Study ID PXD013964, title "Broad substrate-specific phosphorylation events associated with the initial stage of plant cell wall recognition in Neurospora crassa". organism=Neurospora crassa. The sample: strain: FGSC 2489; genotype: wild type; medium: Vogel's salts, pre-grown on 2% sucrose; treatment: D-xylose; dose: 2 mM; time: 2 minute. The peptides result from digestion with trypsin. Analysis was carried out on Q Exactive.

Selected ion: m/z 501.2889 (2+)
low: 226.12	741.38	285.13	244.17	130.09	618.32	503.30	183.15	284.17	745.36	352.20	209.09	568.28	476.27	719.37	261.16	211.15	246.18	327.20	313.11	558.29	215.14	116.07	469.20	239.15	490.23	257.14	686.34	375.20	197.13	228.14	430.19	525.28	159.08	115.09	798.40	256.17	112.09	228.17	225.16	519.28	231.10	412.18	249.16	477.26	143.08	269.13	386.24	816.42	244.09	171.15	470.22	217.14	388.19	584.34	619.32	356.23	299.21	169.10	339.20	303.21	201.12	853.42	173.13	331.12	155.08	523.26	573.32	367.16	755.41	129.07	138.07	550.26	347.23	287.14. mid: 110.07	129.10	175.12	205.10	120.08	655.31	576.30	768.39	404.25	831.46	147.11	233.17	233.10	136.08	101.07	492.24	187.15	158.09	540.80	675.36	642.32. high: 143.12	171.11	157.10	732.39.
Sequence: AVVGVGDGTVK
ID confidence: 90%
Chemical formula: C43H76N12O15 | Matched intensity: 38% | Cleavages seen: 9 of 10 | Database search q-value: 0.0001 | Protein: WD repeat-containing protein jip5 (jip5, Q7S4F7) | Organism: Neurospora crassa
Ions assigned: 129.10 y1-H2O; 130.09 y1-NH3; 143.12 a2; 147.11 y1; 171.11 b2; 228.17 y2-H2O; 246.18 y2; 256.17 internal VVG; 299.21 a4; 327.20 b4; 331.12 internal GDGT; 347.23 y3; 386.24 y4-H2O; 404.25 y4; 519.28 y5; 558.29 y6-H2O; 576.30 y6; 675.36 y7; 732.39 y8; 831.46 y9